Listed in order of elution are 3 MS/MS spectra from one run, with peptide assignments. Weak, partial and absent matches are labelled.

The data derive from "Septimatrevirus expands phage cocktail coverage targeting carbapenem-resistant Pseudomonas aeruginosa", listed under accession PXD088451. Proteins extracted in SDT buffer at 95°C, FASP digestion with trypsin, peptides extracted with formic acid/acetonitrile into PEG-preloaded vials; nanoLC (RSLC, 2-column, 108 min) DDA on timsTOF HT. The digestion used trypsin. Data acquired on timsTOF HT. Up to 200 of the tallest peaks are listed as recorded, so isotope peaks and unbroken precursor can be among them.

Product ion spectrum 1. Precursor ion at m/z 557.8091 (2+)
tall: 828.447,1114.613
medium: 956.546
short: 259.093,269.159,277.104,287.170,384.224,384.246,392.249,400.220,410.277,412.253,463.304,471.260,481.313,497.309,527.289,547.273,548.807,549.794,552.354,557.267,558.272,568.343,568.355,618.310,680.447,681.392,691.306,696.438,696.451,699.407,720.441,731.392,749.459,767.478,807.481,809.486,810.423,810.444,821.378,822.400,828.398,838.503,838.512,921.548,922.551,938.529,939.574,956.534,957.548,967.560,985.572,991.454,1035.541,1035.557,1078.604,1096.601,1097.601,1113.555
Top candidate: GTKPLAKAAEE - 0.99
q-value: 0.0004
Precursor neutral mass: 1113.604 Da
Fragment matches: [(259.09, "y_2-H2O"), (269.16, "b_3-H2O"), (277.10, "y_2"), (287.17, "b_3"), (384.22, "b_4"), (384.25, "b_8++"), (400.22, "internal KAAE"), (410.28, "internal KPLA"), (481.31, "internal PLAKA"), (497.31, "b_5"), (547.27, "y_5"), (548.81, "precursor-H2O++"), (552.35, "internal PLAKAA"), (568.34, "b_6"), (618.31, "y_6"), (696.44, "b_7"), (731.39, "y_7"), (749.46, "b_8-H2O"), (767.48, "b_8"), (810.44, "y_8-H2O"), (828.45, "y_8"), (838.51, "b_9"), (938.53, "y_9-H2O"), (956.55, "y_9"), (957.55, "y_9 13C"), (967.56, "b_10"), (1114.61, "precursor")]

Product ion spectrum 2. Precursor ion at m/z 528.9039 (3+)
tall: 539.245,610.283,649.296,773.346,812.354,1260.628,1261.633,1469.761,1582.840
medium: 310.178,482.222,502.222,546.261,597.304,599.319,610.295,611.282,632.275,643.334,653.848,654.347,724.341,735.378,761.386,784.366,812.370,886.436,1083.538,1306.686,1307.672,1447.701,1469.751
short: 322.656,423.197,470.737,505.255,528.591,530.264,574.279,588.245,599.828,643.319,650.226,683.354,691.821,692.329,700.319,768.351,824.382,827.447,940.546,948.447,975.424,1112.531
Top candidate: DSNK[Carbamidomethyl]FYYAGGDYK - 0.70
Precursor neutral mass: 1583.690 Da
Fragment matches: [(310.18, "y_2"), (482.22, "y_4"), (502.22, "b_4"), (539.25, "y_5"), (610.28, "y_6"), (610.30, "internal NK[Carbamidomethyl]FY"), (611.28, "y_6 13C"), (632.28, "b_5-NH3"), (649.30, "b_5"), (691.82, "y_11++"), (773.35, "y_7"), (784.37, "a_6"), (812.35, "b_6"), (975.42, "b_7")]

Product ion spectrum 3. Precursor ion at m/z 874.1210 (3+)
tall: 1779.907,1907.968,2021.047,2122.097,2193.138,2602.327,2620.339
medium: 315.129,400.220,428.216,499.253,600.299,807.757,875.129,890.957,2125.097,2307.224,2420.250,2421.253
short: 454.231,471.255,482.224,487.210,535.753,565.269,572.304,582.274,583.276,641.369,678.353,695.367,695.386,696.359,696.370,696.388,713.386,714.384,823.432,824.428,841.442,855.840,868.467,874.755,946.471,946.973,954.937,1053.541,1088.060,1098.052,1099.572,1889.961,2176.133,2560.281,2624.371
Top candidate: AENIATIQPLITWVDTEHN[Deamidated]AVQR - 0.65 / AENIATIQPLITWVDTEHNAVQ[Deamidated]R - 0.15
Localization is not certain.
Precursor neutral mass: 2619.341 Da
Fragment matches, assuming the first: [(315.13, "b_3"), (400.22, "a_4"), (428.22, "b_4"), (471.26, "a_5"), (482.22, "b_5-NH3"), (499.25, "b_5"), (535.75, "y_9++"), (572.30, "a_6"), (600.30, "b_6"), (695.37, "b_7-H2O"), (696.36, "b_7-NH3"), (696.37, "b_7-H2O 13C"), (713.39, "b_7"), (714.38, "b_7 13C"), (823.43, "b_8-H2O"), (841.44, "b_8"), (1088.06, "y_19-H2O++"), (1779.91, "y_15"), (1889.96, "y_16-H2O"), (1907.97, "y_16"), (2021.05, "y_17"), (2122.10, "y_18"), (2193.14, "y_19"), (2420.25, "y_21"), (2421.25, "y_21 13C"), (2620.34, "precursor")]